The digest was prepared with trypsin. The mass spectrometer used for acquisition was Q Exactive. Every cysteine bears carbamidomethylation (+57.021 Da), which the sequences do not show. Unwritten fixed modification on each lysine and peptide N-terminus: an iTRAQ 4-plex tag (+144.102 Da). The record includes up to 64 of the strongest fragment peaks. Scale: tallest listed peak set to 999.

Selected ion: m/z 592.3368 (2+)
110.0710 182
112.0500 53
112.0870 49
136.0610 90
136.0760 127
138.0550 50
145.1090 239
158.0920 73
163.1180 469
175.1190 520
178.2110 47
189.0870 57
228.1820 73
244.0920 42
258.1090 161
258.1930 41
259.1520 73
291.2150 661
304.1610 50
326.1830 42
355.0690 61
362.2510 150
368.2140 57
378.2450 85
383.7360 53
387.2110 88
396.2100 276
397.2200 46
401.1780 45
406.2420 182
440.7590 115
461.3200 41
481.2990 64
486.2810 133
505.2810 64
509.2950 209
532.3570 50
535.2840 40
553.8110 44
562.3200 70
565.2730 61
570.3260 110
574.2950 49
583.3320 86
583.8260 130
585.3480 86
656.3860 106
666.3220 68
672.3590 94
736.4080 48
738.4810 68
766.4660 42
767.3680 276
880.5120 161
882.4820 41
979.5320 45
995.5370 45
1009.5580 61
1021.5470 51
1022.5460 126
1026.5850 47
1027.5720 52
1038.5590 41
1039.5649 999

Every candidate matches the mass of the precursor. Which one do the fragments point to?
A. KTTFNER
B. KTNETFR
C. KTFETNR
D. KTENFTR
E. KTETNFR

A
Matched b and y fragment ions: 11 for A, 5 for B, 5 for C, 5 for D and 5 for E.

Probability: 99%
Assignments:
imm R-NH3: 112.0870
tag ion: 145.1090
y1-NH3: 158.0920
y1: 175.1190
y2: 304.1610
b4 2+: 383.7360
y3-NH3: 401.1780
b5 2+: 440.7590
b6 2+: 505.2810
y4: 565.2730
prec-H2O 2+: 583.3320
prec-NH3 2+: 583.8260
y5: 666.3220
b4: 766.4660
y6: 767.3680
b5: 880.5120
b6: 1009.5580